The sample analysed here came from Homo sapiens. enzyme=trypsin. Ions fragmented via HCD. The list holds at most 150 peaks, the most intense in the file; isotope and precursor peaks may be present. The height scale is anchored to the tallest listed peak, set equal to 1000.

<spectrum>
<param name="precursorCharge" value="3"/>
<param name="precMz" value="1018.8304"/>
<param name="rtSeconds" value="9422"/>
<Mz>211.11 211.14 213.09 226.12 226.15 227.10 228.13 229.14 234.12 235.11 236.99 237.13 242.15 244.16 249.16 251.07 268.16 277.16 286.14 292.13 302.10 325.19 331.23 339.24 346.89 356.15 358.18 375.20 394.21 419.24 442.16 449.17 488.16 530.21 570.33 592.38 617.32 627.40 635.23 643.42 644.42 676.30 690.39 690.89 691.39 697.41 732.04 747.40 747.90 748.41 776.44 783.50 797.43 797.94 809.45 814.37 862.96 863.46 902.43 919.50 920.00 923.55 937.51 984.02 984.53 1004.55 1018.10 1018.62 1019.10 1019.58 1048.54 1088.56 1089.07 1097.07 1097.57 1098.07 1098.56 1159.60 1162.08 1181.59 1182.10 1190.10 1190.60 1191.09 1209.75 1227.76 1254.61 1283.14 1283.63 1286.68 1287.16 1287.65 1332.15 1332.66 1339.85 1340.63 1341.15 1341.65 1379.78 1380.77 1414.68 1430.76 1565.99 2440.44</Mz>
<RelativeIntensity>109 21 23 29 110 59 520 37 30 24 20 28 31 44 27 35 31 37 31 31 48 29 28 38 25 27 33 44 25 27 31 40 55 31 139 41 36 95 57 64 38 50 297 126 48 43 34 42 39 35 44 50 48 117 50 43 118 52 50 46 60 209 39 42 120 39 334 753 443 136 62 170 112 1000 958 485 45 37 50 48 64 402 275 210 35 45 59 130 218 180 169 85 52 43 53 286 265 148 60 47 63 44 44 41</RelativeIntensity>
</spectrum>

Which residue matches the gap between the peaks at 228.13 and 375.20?
The separation is 147.07, consistent with phenylalanine (F) at residue mass 147.07.

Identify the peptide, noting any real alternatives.
LNFN(+0.98)GEGEPEELMVDNWRPAQPLKNR - confident, 99%

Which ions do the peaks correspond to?
b2-NH3 (211.11) | int. PL (211.14) | int. QP (226.12) | int. EP (227.10) | b2 (228.13) | b2 M+1 (229.14) | int. N(+0.98)GE (302.10) | int. PLK (339.24) | int. EPE (356.15) | b3-NH3 (358.18) | b3 (375.20) | int. PAQP (394.21) | int. FN(+0.98)GE (449.17) | y5 (627.40) | b6 (676.30) | y11 2+ (690.39) | y11 2+ M+1 (690.89) | y13 2+ (797.43) | y14 2+ (862.96) | y14 2+ M+1 (863.46) | y15 2+ (919.50) | y15 2+ M+1 (920.00) | y8 (923.55) | y16 2+ (984.02) | y17 2+ (1048.54) | y18-NH3 2+ (1088.56) | y18-NH3 2+ M+1 (1089.07) | y18 2+ (1097.07) | y18 2+ M+1 (1097.57) | y18 2+ M+2 (1098.07) | y20-NH3 2+ (1181.59) | y20-NH3 2+ M+1 (1182.10) | y20 2+ (1190.10) | y20 2+ M+1 (1190.60) | y20 2+ M+2 (1191.09) | y21 2+ (1254.61) | y22 2+ (1283.14) | y22 2+ M+1 (1283.63) | y23-NH3 2+ (1332.15) | y23-NH3 2+ M+1 (1332.66) | y23 2+ (1340.63) | y11 (1379.78)

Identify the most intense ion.
The identity of the m/z 1097.07 peak is y18 2+: the last 18 residues (PEELMVDNWRPAQPLKNR), charge 2+.

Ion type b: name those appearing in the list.
b2, b3 and b6.

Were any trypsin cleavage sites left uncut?
The count is 1, after K24.

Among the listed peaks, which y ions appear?
y5, y8, y11, y13, y14, y15, y16, y17, y18, y20, y21, y22 and y23.